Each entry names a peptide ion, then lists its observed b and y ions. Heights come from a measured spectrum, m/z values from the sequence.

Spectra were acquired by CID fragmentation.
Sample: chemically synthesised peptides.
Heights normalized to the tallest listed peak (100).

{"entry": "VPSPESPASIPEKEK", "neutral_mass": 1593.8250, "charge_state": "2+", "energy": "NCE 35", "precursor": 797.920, "MZ": [276.155, 284.160, 381.213, 404.250, 451.253, 510.256, 533.293, 543.295, 597.288, 607.817, 630.346, 656.343, 660.346, 694.341, 699.859, 724.867, 743.430, 748.386, 830.462, 852.410, 901.499, 965.494, 998.552, 1062.547, 1085.584, 1191.589, 1214.626, 1311.679, 1319.684, 1398.711, 1448.727, 1495.764], "int": [3, 13, 4, 8, 2, 9, 4, 12, 12, 6, 100, 69, 7, 3, 55, 28, 3, 75, 11, 3, 7, 45, 42, 1, 26, 10, 4, 25, 5, 18, 2, 1], "ion": ["y_2", "b_3", "b_4", "y_3", "y_8 2+", "b_5", "y_4", "y_10 2+", "b_6", "y_11 2+", "y_5", "y_12 2+", "b_13 2+", "b_7", "y_13 2+", "b_14 2+", "y_6", "y_14 2+", "y_7", "b_9", "y_8", "b_10", "y_9", "b_11", "y_10", "b_12", "y_11", "y_12", "b_13", "y_13", "b_14", "y_14"]}

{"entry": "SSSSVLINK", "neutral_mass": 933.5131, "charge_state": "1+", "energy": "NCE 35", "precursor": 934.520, "MZ": [261.156, 349.135, 374.240, 448.204, 487.324, 561.288, 586.392, 673.424, 674.372, 760.456, 788.415, 847.488], "int": [1, 5, 59, 16, 100, 88, 18, 18, 71, 36, 37, 1], "ion": ["y_2", "b_4", "y_3", "b_5", "y_4", "b_6", "y_5", "y_6", "b_7", "y_7", "b_8", "y_8"]}

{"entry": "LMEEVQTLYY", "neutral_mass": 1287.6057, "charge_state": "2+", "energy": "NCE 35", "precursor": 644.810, "MZ": [182.081, 245.132, 345.145, 374.174, 458.229, 503.217, 559.276, 602.285, 687.335, 730.344, 786.403, 831.392, 915.446, 944.476, 1044.488, 1107.539], "int": [4, 2, 43, 4, 9, 14, 76, 42, 55, 100, 11, 8, 2, 48, 1, 80], "ion": ["y_1", "b_2", "y_2", "b_3", "y_3", "b_4", "y_4", "b_5", "y_5", "b_6", "y_6", "b_7", "y_7", "b_8", "y_8", "b_9"]}

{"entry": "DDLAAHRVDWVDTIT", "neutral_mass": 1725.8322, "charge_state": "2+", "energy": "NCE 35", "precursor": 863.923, "MZ": [334.197, 344.145, 390.193, 415.182, 439.728, 449.224, 486.219, 497.241, 548.293, 552.788, 590.281, 621.317, 623.278, 639.815, 656.836, 692.354, 697.328, 734.372, 747.852, 779.379, 804.394, 806.410, 878.448, 948.467, 993.475, 1104.568, 1179.554, 1241.627, 1278.623, 1312.664, 1383.702, 1393.650, 1494.697, 1496.786, 1607.781, 1611.812], "int": [1, 3, 1, 2, 1, 2, 3, 7, 2, 1, 21, 1, 5, 40, 1, 1, 65, 13, 81, 8, 100, 7, 10, 1, 42, 9, 14, 8, 21, 4, 1, 7, 1, 1, 1, 1], "ion": ["y_3", "b_3", "b_7 2+", "b_4", "b_8 2+", "y_4", "b_5", "b_9 2+", "y_5", "y_9 2+", "b_10 2+", "y_10 2+", "b_6", "b_11 2+", "y_11 2+", "y_12 2+", "b_12 2+", "y_6", "b_13 2+", "b_7", "b_14 2+", "y_14 2+", "b_8", "y_8", "b_9", "y_9", "b_10", "y_10", "b_11", "y_11", "y_12", "b_12", "b_13", "y_13", "b_14", "y_14"]}

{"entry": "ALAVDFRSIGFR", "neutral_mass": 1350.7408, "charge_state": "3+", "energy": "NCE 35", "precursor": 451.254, "MZ": [175.119, 185.128, 190.108, 246.650, 256.166, 290.166, 322.187, 355.234, 368.217, 379.209, 387.219, 430.735, 441.751, 470.261, 487.277, 492.293, 499.264, 515.788, 548.799, 579.325, 584.317, 589.322, 617.329, 640.859, 735.426, 773.430, 860.462, 973.547], "int": [1, 12, 1, 1, 4, 1, 1, 2, 1, 3, 1, 2, 10, 3, 3, 1, 13, 1, 13, 1, 100, 1, 1, 2, 1, 1, 1, 1], "ion": ["y_1", "b_2", "y_3 2+", "y_4 2+", "b_3", "y_5 2+", "y_2", "b_4", "y_6 2+", "y_3", "b_7 2+", "b_8 2+", "y_7 2+", "b_5", "b_9 2+", "y_4", "y_8 2+", "b_10 2+", "y_9 2+", "y_5", "y_10 2+", "b_11 2+", "b_6", "y_11 2+", "y_6", "b_7", "b_8", "b_9"]}